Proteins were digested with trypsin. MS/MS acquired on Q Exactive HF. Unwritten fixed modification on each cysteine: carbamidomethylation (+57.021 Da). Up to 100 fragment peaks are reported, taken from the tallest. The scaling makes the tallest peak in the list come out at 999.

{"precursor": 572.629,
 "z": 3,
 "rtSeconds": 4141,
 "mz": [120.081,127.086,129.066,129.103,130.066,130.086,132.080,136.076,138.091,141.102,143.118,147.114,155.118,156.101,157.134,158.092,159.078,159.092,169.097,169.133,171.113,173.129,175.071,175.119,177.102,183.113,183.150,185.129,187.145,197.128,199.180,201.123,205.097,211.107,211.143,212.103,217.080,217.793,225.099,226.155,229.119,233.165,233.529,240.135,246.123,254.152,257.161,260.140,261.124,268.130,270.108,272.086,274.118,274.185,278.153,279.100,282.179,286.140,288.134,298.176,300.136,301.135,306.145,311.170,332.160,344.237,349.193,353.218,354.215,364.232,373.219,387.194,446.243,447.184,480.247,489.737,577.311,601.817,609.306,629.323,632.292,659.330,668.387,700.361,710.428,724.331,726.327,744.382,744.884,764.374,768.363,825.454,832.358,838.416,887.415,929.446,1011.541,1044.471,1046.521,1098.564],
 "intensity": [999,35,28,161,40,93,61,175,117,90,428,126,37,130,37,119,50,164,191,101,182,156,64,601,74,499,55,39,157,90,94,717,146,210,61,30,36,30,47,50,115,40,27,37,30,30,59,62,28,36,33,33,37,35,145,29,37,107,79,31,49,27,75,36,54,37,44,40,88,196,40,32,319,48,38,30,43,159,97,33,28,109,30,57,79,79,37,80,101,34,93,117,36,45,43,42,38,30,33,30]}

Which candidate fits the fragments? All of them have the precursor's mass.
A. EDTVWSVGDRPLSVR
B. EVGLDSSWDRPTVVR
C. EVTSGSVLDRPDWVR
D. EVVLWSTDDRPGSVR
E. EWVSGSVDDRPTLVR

Selected: B, EVGLDSSWDRPTVVR.

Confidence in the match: confident, 99%
Ion assignments: {"158.092": "y1-NH3", "159.092": "W immonium", "175.119": "y1", "201.123": "a2", "211.107": "b2-H2O", "229.119": "b2", "257.161": "y2-NH3", "268.130": "b3-H2O", "274.185": "y2", "286.140": "b3", "298.176": "internal-PTV", "364.232": "y6^2", "601.817": "y10^2", "659.330": "y11^2", "710.428": "y6-NH3", "744.382": "y13^2", "744.884": "y13^2 isotope", "825.454": "y7-NH3", "1011.541": "y8-NH3", "1098.564": "y9-NH3"}
Probable co-eluting peptide: FGTLDYPAMK (2+), giving y1 147.114, b2 205.097, y2 278.153, b3 306.145, y3 349.193, y4 446.243, y5 609.306, y6 724.331